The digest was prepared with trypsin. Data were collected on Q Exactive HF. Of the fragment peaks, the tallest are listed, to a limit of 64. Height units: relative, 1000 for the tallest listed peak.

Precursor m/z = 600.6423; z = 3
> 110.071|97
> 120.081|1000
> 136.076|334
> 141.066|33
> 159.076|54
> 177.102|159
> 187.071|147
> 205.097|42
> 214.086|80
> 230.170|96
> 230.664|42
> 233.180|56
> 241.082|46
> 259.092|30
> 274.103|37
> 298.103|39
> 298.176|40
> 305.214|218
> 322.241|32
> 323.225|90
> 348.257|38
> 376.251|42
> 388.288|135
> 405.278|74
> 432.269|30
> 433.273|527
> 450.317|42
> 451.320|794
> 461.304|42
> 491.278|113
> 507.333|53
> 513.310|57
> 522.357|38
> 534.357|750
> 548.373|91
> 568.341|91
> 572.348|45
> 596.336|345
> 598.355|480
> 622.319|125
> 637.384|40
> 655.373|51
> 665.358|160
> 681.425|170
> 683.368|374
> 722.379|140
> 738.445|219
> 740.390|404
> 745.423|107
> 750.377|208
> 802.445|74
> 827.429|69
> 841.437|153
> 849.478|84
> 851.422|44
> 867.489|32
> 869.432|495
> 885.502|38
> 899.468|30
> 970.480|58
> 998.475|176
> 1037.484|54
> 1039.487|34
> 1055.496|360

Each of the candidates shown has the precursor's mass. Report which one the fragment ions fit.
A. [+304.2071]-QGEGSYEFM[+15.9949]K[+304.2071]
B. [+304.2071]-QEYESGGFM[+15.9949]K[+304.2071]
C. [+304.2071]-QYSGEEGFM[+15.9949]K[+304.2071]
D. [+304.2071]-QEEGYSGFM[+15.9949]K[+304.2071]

Answer: C
In terms of matched b and y ions, the counts are 5 for A, 7 for B, 11 for C and 7 for D.

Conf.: 99%
Peak labels: y1 at 451.32, y2 at 598.36, y3 at 745.42, y4 at 802.45, b1 at 433.27, b2 at 596.34, b3 at 683.37, b4 at 740.39, b5 at 869.43, b6 at 998.48, b7 at 1055.50, y2-CH4SO at 534.36, y3-CH4SO at 681.43, y4-CH4SO at 738.45, y5-CH4SO at 867.49, b3-H2O at 665.36, b4-H2O at 722.38, b5-H2O at 851.42, b7-H2O at 1037.48, a1 at 405.28, a2 at 568.34, a3 at 655.37, a5 at 841.44, a6 at 970.48, internal GE-CO at 159.08, internal GF-CO at 177.10, internal GE at 187.07, internal GF at 205.10, internal EE-H2O at 241.08, internal EE at 259.09, internal SGE at 274.10, imm F at 120.08, imm Y at 136.08, cleaved tag at 305.21